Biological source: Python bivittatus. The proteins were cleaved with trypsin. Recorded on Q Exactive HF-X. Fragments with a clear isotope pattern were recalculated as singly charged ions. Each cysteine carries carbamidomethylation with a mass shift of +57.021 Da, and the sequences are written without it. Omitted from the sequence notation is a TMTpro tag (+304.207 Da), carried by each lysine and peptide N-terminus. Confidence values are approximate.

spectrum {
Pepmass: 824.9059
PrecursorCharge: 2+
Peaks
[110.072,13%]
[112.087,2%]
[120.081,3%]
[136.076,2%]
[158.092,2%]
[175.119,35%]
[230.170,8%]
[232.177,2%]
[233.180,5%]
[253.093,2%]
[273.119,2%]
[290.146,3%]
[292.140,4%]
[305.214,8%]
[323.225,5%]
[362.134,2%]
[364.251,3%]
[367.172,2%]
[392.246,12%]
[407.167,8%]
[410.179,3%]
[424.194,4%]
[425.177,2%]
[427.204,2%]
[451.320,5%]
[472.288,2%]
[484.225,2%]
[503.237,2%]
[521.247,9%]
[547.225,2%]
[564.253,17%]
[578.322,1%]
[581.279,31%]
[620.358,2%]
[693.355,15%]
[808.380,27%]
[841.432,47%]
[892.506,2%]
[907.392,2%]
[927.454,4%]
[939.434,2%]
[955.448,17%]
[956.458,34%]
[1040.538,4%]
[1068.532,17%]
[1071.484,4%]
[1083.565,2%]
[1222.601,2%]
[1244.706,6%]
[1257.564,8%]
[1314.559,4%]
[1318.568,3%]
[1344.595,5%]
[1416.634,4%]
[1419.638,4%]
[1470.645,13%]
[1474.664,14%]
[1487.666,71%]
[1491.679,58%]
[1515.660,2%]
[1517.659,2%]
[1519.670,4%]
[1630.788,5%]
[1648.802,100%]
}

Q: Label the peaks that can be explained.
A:
mz,ion
175.119,y1 +R
290.146,y2 +D
427.204,y3 +H
484.225,y4 +G
581.279,y5 +P
841.432,y7 +FI
956.458,y8 +D
1071.484,y9 +D
1257.564,y10 +W
392.246,b1 +S
578.322,b2 +W
693.355,b3 +D
808.380,b4 +D
955.448,b5 +F
1068.532,b6 +I
1222.601,b8 +PG
158.092,y1-NH3
273.119,y2-NH3
410.179,y3-NH3
564.253,y5-NH3
939.434,y8-NH3
364.251,a1
927.454,a5
1040.538,a6
1648.802,parent
253.093,int(HD)
292.140,int(PGH)
407.167,int(PGHD)
110.072,imm. H
112.087,imm. R-NH3
120.081,imm. F
305.214,whole tag

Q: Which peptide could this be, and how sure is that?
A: SWDDFIPGHDR
Match confidence: 99%